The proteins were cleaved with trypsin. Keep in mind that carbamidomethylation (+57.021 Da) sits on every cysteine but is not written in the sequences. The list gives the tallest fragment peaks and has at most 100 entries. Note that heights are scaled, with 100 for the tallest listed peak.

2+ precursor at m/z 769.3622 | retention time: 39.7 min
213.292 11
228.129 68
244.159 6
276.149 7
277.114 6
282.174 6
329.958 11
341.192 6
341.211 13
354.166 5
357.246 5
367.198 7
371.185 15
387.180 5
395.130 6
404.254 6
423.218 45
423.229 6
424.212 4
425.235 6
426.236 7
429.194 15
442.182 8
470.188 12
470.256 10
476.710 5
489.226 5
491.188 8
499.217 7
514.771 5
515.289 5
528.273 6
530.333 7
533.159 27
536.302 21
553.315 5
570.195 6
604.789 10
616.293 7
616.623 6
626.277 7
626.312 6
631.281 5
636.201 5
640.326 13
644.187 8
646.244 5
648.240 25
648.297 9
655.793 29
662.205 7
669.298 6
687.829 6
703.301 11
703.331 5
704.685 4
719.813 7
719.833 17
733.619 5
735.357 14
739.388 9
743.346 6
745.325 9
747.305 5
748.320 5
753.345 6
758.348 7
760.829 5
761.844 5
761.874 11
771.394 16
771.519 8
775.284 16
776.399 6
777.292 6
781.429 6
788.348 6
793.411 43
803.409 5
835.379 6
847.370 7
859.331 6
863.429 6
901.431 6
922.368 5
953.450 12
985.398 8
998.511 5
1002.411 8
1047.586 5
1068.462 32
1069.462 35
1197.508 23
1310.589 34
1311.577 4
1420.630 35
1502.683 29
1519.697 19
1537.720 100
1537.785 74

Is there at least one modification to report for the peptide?
No reportable modification.

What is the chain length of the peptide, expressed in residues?
12 residues in total.

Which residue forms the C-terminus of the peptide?
K = lysine.

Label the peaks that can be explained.
1537.720: precursor
793.411: y6
1420.630: y11-H2O
1069.462: y8 13C
1310.589: y10
1068.462: y8
655.793: y10^2+
1197.508: y9
536.302: y4
719.833: y11^2+
953.450: y7
470.256: b4
745.325: b6
1002.411: b8
985.398: b8-NH3
423.229: y3

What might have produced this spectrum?
VQIEDCQEIFEK [near certain]

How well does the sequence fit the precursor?
Expected m/z 769.3638; deviation -2.1 ppm.